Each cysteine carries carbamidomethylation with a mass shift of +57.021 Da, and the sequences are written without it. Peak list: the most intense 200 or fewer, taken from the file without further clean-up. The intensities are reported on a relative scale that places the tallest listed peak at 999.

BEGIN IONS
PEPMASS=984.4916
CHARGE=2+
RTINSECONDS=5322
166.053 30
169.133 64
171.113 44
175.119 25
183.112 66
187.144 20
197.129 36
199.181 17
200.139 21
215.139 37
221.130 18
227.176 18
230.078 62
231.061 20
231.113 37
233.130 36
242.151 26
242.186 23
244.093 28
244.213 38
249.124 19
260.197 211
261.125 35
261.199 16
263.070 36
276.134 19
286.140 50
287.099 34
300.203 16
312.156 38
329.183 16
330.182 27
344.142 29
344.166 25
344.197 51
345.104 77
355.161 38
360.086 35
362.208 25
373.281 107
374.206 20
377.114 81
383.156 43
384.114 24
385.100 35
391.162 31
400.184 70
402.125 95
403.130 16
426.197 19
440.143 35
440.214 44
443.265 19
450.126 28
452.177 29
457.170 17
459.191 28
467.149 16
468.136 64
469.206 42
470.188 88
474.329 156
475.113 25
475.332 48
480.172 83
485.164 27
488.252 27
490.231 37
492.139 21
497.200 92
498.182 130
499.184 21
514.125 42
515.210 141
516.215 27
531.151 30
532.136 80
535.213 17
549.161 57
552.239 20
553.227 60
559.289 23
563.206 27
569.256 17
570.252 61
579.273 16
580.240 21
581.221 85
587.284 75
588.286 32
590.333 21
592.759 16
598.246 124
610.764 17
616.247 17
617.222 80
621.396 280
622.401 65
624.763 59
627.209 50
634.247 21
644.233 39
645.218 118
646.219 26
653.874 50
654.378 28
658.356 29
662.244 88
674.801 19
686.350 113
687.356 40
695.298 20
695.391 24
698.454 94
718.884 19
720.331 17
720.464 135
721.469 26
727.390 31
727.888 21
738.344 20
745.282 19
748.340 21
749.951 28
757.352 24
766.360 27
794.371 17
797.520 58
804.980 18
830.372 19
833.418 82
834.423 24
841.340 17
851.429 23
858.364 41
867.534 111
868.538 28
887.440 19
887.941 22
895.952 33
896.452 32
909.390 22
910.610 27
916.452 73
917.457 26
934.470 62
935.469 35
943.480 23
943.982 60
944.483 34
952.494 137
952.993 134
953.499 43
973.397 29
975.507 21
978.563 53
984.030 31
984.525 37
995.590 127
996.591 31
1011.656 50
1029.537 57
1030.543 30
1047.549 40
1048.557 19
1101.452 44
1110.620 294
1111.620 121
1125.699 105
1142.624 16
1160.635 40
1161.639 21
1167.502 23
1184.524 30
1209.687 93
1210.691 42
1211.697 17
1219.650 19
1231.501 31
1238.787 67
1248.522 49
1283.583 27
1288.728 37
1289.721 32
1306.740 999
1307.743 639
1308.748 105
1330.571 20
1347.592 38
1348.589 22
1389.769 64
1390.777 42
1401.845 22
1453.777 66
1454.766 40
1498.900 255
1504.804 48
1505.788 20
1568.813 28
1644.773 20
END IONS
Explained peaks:
260.197	y2 +LK
373.281	y3 +L
474.329	y4 +T
621.396	y5 +F
720.464	y6 +V
867.534	y7 +F
995.590	y8 +Q
1110.620	y9 +D
1209.687	y10 +V
1306.740	y11 +P
653.874	y11++
1453.777	y12 +M[+15.9949]
727.390	y12++
1568.813	y13 +D
171.113	b2 +IG
286.140	b3 +D
400.184	b4 +N
515.210	b5 +D
662.244	b6 +M[+15.9949]
858.364	b8 +PV
973.397	b9 +D
1101.452	b10 +Q
1248.522	b11 +F
1347.592	b12 +V
242.186	y2-H2O
978.563	y8-NH3
1288.728	y11-H2O
1389.769	y12-CH4SO
695.391	y12-CH4SO++
718.884	y12-NH3++
1504.804	y13-CH4SO
833.418	y14-NH3++
383.156	b4-NH3
497.200	b5-H2O
498.182	b5-NH3
598.246	b6-CH4SO
644.233	b6-H2O
645.218	b6-NH3
695.298	b7-CH4SO
794.371	b8-CH4SO
841.340	b8-NH3
909.390	b9-CH4SO
1184.524	b11-CH4SO
1231.501	b11-NH3
1283.583	b12-CH4SO
1330.571	b12-NH3
634.247	a6
830.372	a8
952.494	parent-CH4SO++
169.133	internal-PV-CO
187.144	internal-TL-CO
197.129	internal-PV
199.181	internal-LL-CO
215.139	internal-TL
221.130	internal-FT-CO
227.176	internal-LL
230.078	internal-DN
231.113	internal-FT-H2O
244.093	internal-DQ
249.124	internal-FT
263.070	internal-DM[+15.9949]
276.134	internal-QF
287.099	internal-GDN
312.156	internal-PVD
344.166	internal-M[+15.9949]PV
344.197	internal-FTL-H2O
345.104	internal-DND
362.208	internal-FTL
377.114	internal-NDM[+15.9949]
391.162	internal-DQF
402.125	internal-GDND
440.214	internal-PVDQ
459.191	internal-DM[+15.9949]PV
490.231	internal-VDQF
492.139	internal-DNDM[+15.9949]
587.284	internal-PVDQF
686.350	internal-PVDQFV
261.199	y2 isotope
403.130	internal-GDND isotope
475.332	y4 isotope
499.184	b5-NH3 isotope
516.215	b5 isotope
588.286	internal-PVDQF isotope
622.401	y5 isotope
646.219	b6-NH3 isotope
654.378	y11++ isotope
687.356	internal-PVDQFV isotope
721.469	y6 isotope
727.888	y12++ isotope
868.538	y7 isotope
952.993	parent-CH4SO++ isotope
953.499	parent-CH4SO++ 2nd isotope
996.591	y8 isotope
1111.620	y9 isotope
1210.691	y10 isotope
1211.697	y10 2nd isotope
1289.721	y11-H2O isotope
1307.743	y11 isotope
1308.748	y11 2nd isotope
1348.589	b12 isotope
1390.777	y12-CH4SO isotope
Possible peptides: {"IGDNDM[+15.9949]PVDQFVFTLLK": 0.99}
Precursor mass error: -1.2 ppm; Protein: Uncharacterized protein (EHI_013240, C4LX90); Protein positions: 1616-1632; Taxon: Entamoeba histolytica; Neutral mass: 1966.969 Da; Stretches of unproven order: I1-G2, L16-K17

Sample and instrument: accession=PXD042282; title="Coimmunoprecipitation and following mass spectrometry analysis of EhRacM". The sample was taken from Entamoeba histolytica HM-1:IMSS. The sample: strain: HM-1:IMSS; material: trophozoites; genotype: HA-EhRacM overexpression; treatment: DSP crosslinking; medium: BIS medium; extract: anti-HA co-immunoprecipitation eluate. The protein sample was treated with trypsin for digestion. Spectrometer: Orbitrap Fusion Lumos.